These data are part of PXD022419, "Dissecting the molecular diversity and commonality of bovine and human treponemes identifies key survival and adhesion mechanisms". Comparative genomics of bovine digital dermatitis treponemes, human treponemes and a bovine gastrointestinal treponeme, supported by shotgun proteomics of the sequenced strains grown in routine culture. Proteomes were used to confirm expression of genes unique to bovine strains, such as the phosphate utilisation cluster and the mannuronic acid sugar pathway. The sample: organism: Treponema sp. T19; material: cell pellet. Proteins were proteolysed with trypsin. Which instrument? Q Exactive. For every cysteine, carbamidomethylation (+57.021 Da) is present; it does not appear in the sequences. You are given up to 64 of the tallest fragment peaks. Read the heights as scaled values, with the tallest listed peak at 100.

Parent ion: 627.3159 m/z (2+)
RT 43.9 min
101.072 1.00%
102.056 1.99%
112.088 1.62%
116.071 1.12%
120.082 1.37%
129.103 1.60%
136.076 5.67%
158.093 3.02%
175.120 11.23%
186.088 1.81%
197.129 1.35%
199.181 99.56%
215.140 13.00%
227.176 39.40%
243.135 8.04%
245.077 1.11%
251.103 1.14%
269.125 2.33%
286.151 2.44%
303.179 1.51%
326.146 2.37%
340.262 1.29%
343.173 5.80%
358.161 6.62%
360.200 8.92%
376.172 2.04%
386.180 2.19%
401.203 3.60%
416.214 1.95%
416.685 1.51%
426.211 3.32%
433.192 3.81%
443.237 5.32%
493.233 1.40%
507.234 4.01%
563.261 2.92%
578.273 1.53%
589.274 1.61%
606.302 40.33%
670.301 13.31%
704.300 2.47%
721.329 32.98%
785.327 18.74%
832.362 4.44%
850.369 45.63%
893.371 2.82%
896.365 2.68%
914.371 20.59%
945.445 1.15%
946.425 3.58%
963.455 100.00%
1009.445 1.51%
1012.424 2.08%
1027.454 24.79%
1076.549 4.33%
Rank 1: LILEDYM(+15.99)GQR 99%
Calculated mass: 1252.6122 Da
Error: +4.0 ppm
Matched intensity: 90%
Backbone bonds with an ion: 8 of 9
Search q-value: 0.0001
Neutral mass: 1252.617 Da
Order taken from the database: none
Peak labels:
y1+ 175.120
y2+ 303.179
y3+ 360.200
y4+ 507.234
y5+ 670.301
y6+ 785.327
y7+ 914.371
y8+ 1027.454
b2+ 227.176
b3+ 340.262
y1-NH3+ 158.093
y2-NH3+ 286.151
y3-NH3+ 343.173
y4-CH4SO+ 443.237
y5-CH4SO+ 606.302
y6-CH4SO+ 721.329
y7-CH4SO+ 850.369
y7-H2O+ 896.365
y8-CH4SO+ 963.455
y8-H2O+ 1009.445
a2+ 199.181
internal GQ 186.088
internal LE-CO 215.140
internal LE 243.135
internal ED 245.077
internal LED 358.161
immonium Q 101.072
immonium E 102.056
immonium R-NH3 112.088
immonium Y 136.076